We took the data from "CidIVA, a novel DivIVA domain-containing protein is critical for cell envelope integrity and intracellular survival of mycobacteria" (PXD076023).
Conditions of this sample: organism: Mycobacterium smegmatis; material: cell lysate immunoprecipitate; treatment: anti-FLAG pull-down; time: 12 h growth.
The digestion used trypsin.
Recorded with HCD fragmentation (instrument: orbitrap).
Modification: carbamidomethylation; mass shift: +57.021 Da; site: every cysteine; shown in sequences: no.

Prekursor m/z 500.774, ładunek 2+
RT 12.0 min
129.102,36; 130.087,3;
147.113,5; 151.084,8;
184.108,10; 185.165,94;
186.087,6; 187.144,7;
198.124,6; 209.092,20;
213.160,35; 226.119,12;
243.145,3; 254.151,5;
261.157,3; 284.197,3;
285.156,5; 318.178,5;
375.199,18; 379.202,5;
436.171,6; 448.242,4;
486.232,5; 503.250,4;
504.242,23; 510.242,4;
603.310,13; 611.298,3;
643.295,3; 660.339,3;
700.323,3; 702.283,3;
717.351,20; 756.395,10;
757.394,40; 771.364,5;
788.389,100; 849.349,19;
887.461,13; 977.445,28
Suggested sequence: LVANVEGGNK
Probability correct: 0.99
Modified residues: none
Elemental formula: C42H73N13O15
Calculated mass: 999.5349 Da
Labelled peaks: 147.113 [y1 +K] | 261.157 [y2 +N] | 318.178 [y3 +G] | 375.199 [y4 +G] | 504.242 [y5 +E] | 603.310 [y6 +V] | 717.351 [y7 +N] | 788.389 [y8 +A] | 887.461 [y9 +V] | 213.160 [b2 +LV] | 284.197 [b3 +A] | 129.102 [y1-H2O] | 130.087 [y1-NH3] | 243.145 [y2-H2O] | 486.232 [y5-H2O] | 700.323 [y7-NH3] | 771.364 [y8-NH3] | 185.165 [a2] | 186.087 [int(AN)] | 285.156 [int(VAN)]